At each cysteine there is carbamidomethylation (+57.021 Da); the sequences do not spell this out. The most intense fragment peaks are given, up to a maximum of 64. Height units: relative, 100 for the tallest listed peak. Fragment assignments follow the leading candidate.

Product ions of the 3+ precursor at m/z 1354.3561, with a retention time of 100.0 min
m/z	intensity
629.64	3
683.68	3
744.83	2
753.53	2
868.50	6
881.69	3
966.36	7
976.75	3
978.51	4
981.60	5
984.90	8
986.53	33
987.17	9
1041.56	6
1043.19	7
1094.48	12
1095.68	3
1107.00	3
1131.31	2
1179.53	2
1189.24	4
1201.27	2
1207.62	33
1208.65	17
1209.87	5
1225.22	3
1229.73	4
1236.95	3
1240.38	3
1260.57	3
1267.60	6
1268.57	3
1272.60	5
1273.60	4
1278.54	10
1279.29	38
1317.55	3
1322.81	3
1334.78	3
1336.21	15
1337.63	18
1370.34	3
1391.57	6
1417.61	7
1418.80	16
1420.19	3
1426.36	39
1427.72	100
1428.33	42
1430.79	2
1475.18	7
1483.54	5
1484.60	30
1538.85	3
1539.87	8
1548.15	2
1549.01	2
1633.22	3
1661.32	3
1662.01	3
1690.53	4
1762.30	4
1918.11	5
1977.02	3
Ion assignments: 1427.72 (y25 2+); 1279.29 (y34 3+); 1207.62 (b11); 986.53 (y16 2+); 1484.60 (y26 2+); 1208.65 (b11 isotope); 1418.80 (y25-H2O 2+); 1094.48 (b10); 1278.54 (y22-NH3 2+ or y22-H2O 2+); 966.36 (b9); 1391.57 (b13); 1918.11 (y34 2+); 1762.30 (y31 2+); 1633.22 (y29 2+); 1260.57 (y9); 1107.00 (y18 2+); 1977.02 (b19); 1201.27 (y20 2+); 1131.31 (y8); 1548.15 (y27 2+)
Peptide call: IIPTLEEGLQLPSPTATSQLPLESDAVECLNYQHYK[Label:13C(6)]
Match confidence: 0.90
Mods: a heavy SILAC label on K36; Chemical formula: C174[13C]6H284N44O60S; Calculated monoisotopic mass: 4060.0446 Da; Error: +0.4 ppm; Explained intensity: 54%; Bonds covered: 13 of 35; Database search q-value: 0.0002; Order not fixed by the main ion series: P3-L5, G8-L9, P12-S13, P14-A16, T17-S18, P21-V27, C29-K36

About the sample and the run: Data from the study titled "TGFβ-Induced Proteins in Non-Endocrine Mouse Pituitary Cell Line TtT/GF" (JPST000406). The specimen is from Mus musculus. Sample conditions: strain: TtT/GF; material: cultured cells; silac mix: vehicle (light) and TGFβ (heavy); fraction: fraction 3. The proteins were cleaved with trypsin. The mass spectrometer was LTQ Orbitrap. Low-resolution MS/MS; allow 0.5 m/z on fragment masses.